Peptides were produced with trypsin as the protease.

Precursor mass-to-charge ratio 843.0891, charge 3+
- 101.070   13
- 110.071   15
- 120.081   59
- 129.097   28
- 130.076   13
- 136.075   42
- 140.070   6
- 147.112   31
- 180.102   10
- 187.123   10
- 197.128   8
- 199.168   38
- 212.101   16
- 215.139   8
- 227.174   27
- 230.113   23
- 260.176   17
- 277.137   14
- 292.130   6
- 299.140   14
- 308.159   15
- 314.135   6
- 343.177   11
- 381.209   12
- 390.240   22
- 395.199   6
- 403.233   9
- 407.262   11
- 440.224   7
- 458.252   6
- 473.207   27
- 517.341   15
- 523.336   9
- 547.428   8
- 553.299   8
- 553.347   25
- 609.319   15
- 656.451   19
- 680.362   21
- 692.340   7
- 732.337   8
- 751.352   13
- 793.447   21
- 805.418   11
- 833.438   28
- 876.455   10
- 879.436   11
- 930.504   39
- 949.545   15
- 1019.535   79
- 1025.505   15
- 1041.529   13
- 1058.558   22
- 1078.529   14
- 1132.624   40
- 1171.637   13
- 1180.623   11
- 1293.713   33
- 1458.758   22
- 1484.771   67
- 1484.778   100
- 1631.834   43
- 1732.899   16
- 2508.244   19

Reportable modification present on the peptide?
Reportable modification: yes; oxidation on M4.

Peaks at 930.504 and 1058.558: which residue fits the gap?
Delta = 128.054; match: glutamine (Q) (residue mass 128.059).

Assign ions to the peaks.
a1 = 101.070; immonium H = 110.071; immonium F = 120.081; y1 = 147.112; int. TL-18 = 197.128; b2-18 = 212.101; int. TL = 215.139; b2 = 230.113; int. PSE = 314.135; y3-17 = 390.240; y3 = 407.262; b4-17 = 473.207; y5 = 609.319; y6 = 680.362; y7 = 793.447; y8 = 930.504; y18^2 = 1019.535; y9-17 = 1041.529; y9 = 1058.558; y10 = 1171.637; y13 = 1484.771; y14 = 1631.834; y15 = 1732.899

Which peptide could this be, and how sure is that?
  QTLM(ox)FSATFPSEIQHLASDFLK 99%

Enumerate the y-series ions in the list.
y1, y3, y5, y6, y7, y8, y9, y10, y13, y14, y15 and y18.

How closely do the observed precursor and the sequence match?
A theoretical m/z of 843.0894 puts the error at -0.4 ppm.

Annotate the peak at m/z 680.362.
The peak at m/z 680.362 is assigned to y6, which represents the last 6 residues (ASDFLK), charge 1+.